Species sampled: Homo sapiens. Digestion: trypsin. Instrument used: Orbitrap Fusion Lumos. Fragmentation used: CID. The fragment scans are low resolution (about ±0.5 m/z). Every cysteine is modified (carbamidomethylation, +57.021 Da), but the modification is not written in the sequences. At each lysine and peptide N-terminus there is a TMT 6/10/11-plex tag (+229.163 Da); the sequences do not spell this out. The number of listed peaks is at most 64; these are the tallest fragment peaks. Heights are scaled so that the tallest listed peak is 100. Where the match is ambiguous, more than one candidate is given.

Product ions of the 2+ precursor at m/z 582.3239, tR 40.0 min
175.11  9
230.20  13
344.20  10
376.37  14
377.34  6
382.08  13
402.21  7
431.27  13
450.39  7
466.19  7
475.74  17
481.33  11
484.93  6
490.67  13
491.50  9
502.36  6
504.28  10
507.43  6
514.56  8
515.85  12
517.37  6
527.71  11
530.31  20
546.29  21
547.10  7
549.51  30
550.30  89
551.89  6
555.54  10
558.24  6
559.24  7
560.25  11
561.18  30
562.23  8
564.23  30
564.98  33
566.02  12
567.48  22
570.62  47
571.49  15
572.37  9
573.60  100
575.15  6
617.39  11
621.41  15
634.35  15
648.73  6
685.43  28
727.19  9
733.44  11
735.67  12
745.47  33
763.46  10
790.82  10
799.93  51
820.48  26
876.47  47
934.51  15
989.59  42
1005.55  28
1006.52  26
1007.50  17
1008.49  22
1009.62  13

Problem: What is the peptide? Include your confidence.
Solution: NSVSQMLR - 99%

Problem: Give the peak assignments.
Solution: y1 (175.11), b1 (344.20), y3-NH3 (402.21), b2 (431.27), a3 (502.36), b3 (530.31), p-H2O^2 (573.60), b4 (617.39), y5 (634.35), y6 (733.44), b5 (745.47), y7 (820.48), b6 (876.47), b7 (989.59)

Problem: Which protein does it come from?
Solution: DNA-directed RNA polymerase I subunit RPA2 (POLR1B, Q9H9Y6), residues 280 to 287.